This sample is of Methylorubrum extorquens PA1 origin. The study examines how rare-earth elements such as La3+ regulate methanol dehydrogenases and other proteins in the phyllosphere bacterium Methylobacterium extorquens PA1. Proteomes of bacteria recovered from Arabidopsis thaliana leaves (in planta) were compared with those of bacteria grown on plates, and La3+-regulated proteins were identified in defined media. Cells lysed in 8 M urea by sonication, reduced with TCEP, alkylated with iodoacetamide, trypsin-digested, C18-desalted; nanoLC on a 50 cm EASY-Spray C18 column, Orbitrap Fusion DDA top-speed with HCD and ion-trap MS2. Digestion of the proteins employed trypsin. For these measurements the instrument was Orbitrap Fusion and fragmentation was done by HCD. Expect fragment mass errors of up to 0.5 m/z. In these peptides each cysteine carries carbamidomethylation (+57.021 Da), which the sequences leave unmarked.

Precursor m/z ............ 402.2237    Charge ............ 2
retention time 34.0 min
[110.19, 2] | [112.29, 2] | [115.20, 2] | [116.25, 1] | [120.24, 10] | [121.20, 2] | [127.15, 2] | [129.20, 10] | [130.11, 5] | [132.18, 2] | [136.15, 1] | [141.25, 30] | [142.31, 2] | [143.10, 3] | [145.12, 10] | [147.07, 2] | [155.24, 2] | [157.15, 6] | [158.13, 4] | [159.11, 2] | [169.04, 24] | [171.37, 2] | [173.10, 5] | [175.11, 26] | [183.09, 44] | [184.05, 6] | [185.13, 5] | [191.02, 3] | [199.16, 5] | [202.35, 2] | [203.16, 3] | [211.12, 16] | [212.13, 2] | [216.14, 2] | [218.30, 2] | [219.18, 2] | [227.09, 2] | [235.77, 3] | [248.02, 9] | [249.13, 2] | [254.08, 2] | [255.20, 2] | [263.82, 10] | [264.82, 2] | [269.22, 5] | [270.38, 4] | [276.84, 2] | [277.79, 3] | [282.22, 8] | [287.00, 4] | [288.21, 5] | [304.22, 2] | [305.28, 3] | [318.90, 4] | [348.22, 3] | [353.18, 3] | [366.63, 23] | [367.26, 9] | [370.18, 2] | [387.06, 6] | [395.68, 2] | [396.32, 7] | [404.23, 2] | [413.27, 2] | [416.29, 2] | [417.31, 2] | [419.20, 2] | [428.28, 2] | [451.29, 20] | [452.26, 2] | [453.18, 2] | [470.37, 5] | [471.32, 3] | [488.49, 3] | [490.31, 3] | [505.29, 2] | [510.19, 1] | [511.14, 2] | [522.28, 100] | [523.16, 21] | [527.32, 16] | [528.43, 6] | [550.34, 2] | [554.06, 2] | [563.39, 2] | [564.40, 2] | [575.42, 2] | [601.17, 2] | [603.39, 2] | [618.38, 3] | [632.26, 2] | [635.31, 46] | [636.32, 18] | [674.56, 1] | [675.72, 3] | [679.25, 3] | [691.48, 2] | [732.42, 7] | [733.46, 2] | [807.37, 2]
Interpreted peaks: y1 175.11, y2 304.22, y3 451.29, y4 522.28, y5 635.31, y6 732.42, y6 2+ 366.63, b2 169.04, b3 282.22, b4 353.18, y1-H2O 157.15, y4-NH3 505.29, y5-NH3 618.38, a2 141.25, Imm-F 120.24, y3 iso1 452.26, y4 iso1 523.16, y5 iso1 636.32, y6 iso1 733.46
Match: APIAFER
Assignment confidence: confident
Chemical formula: C37H58N10O10
Precursor mass error: -1.1 ppm
Backbone bonds with an ion: 6 of 6
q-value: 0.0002
Residues the ladder does not order: none